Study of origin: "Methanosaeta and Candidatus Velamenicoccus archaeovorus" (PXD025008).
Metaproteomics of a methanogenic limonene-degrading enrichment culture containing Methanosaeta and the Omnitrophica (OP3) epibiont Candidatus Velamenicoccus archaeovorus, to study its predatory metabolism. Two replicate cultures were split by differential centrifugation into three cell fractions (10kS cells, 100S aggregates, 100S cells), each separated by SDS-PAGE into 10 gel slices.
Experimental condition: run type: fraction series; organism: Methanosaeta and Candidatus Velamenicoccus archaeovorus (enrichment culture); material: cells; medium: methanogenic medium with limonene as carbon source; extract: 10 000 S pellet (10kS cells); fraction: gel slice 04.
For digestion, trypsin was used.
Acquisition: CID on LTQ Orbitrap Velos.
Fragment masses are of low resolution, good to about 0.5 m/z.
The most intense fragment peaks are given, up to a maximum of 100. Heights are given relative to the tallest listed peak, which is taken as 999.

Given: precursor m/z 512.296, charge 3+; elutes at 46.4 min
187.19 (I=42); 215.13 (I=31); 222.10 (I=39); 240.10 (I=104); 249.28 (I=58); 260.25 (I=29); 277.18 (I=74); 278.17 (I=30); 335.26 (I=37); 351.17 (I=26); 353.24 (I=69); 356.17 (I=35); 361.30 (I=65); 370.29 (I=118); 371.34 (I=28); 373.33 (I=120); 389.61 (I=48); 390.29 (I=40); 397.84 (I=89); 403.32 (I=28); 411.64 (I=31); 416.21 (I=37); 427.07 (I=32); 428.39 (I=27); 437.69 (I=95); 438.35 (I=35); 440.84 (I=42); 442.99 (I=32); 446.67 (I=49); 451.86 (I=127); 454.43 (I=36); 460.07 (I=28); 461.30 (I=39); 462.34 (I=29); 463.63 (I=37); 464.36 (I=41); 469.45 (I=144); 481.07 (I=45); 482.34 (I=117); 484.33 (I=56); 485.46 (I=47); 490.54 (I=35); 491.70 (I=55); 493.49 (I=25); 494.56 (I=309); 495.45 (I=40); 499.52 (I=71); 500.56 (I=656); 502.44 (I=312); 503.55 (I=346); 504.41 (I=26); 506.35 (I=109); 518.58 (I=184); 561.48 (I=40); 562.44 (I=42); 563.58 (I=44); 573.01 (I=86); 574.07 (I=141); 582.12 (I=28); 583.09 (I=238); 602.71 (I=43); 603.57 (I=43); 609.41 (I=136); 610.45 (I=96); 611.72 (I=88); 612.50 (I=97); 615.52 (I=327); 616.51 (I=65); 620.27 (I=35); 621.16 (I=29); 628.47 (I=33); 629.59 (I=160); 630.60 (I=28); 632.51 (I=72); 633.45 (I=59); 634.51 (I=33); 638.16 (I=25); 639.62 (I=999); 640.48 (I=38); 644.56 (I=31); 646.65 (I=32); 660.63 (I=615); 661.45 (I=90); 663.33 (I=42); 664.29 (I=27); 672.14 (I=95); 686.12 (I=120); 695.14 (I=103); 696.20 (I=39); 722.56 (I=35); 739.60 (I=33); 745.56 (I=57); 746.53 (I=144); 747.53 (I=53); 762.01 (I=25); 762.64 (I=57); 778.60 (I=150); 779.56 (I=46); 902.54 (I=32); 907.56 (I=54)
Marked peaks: 260.25 is y2; 370.29 is b6-18^2; 373.33 is y3; 451.86 is b7-18^2; 469.45 is y11^3; 482.34 is b4-18; 500.56 is b4; 502.44 is y4; 506.35 is precursor-18^3; 518.58 is y8^2; 573.01 is b9-18^2; 574.07 is y9-18^2; 583.09 is y9^2; 615.52 is y5; 616.51 is y5 13C; 628.47 is b5; 629.59 is b10-18^2; 639.62 is y10^2; 686.12 is b11-18^2; 695.14 is b11^2; 778.60 is y6; 779.56 is y6 13C; 907.56 is y7
Proposed peptide: EKIEKEYLELLK - 99%
Mods: none
Chemical formula: C71H119N15O22
Intensity explained: 48%